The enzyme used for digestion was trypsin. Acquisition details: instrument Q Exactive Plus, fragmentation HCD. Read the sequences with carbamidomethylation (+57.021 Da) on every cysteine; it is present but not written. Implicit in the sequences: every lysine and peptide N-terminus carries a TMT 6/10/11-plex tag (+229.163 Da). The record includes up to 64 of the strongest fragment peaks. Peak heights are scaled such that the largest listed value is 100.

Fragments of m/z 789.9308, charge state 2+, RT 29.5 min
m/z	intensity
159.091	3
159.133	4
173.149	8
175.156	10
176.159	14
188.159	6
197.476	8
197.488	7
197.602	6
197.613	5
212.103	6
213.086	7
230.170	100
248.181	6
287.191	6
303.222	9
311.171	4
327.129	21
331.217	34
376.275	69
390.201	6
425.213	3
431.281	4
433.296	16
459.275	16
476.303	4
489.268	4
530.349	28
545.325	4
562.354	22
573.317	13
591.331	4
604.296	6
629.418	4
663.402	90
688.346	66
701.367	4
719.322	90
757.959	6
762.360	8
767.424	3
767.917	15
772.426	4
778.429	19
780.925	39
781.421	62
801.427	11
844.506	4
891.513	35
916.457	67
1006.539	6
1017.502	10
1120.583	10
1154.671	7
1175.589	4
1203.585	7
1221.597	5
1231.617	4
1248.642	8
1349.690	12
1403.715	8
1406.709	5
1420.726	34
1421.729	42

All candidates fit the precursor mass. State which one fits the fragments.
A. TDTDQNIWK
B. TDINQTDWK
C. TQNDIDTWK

The answer is TQNDIDTWK, option C.

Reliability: firm
Explained peaks: y(1) (376.28), y(2) (562.35), y(3) (663.40), y(4) (778.43), y(5) (891.51), y(6) (1006.54), y(7) (1120.58), y(8) (1248.64), b(1) (331.22), b(2) (459.28), b(3) (573.32), b(4) (688.35), b(5) (801.43), b(6) (916.46), b(7) (1017.50), b(8) (1203.59), y(8)-NH3 (1231.62), a(1) (303.22), a(2) (431.28), a(3) (545.33), a(8) (1175.59), precursor-H2O^2 (780.93), precursor-NH3^2 (781.42), immonium W (159.09), tag ion (230.17)